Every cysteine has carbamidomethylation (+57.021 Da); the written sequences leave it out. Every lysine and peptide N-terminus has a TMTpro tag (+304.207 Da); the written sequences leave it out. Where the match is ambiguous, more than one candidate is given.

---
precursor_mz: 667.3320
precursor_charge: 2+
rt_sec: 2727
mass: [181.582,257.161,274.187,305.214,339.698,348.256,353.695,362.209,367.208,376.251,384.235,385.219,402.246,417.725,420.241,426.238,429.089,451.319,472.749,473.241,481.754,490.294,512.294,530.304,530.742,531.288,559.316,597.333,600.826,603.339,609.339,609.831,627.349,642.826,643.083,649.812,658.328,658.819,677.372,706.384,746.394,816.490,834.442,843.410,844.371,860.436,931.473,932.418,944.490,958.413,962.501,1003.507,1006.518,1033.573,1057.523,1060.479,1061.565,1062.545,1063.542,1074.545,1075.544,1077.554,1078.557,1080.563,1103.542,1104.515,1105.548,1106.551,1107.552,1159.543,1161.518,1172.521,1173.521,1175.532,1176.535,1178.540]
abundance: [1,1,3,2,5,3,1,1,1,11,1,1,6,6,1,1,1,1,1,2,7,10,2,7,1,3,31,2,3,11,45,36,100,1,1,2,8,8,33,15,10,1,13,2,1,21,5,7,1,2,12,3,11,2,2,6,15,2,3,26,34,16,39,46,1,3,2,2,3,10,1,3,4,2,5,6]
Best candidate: ANS(+79.97)FQQVR
Reliability: 0.99
Mods: phosphorylation on S3
Precursor error: -1.3 ppm
Matched intensity: 34%
Backbone bonds with an ion: 7 of 7
Taxon: Mus musculus
Annotation:
274.187,y2
402.246,y3
530.304,y4
677.372,y5
844.371,y6
958.413,y7
376.251,b1
490.294,b2
932.418,b5
1060.479,b6
1159.543,b7
257.161,y2-NH3
384.235,y3-H2O
385.219,y3-NH3
512.294,y4-H2O
746.394,y6-H3PO4
860.436,y7-H3PO4
559.316,b3-H3PO4
706.384,b4-H3PO4
834.442,b5-H3PO4
962.501,b6-H3PO4
1061.565,b7-H3PO4
348.256,a1
658.328,parent-H2O++
658.819,parent-NH3++
305.214,whole tag

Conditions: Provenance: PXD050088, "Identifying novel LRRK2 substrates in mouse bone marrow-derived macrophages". The sample analysed here came from Mus musculus. Conditions of this sample: material: bone marrow-derived macrophages. The sample was digested using trypsin. Acquisition details: instrument Orbitrap Eclipse, fragmentation CID.